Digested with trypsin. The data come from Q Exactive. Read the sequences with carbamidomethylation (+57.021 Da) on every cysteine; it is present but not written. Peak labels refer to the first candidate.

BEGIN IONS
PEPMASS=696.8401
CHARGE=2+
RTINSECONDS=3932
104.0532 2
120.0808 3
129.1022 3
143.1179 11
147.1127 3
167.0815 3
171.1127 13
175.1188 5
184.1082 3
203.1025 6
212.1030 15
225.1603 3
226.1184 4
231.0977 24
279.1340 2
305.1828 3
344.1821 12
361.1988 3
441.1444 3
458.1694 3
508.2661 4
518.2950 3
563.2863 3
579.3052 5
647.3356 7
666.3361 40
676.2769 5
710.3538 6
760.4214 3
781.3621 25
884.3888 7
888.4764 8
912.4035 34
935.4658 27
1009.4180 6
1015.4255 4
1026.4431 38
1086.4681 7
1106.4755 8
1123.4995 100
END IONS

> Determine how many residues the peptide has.
Peptide length = 12 residues.

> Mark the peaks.
175.1188: y1 +R
361.1988: y2 +W
508.2661: y3 +F
579.3052: y4 +A
666.3361: y5 +S
781.3621: y6 +D
912.4035: y7 +M
1026.4431: y8 +N
1123.4995: y9 +P
171.1127: b2 +GL
1009.4180: y8-NH3
1106.4755: y9-NH3
143.1179: a2
184.1082: internal-PN-CO
212.1030: internal-PN
458.1694: internal-PNMD
104.0532: imm(M)
120.0808: imm(F)

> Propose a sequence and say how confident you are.
1. GLVPNMDSAFWR: 0.99
Another precursor seems to contribute: TELLPQFGMDLK (2+), giving y1 147.1127, b2 231.0977, b3 344.1821, y5 563.2863, y6 710.3538, y8 935.4658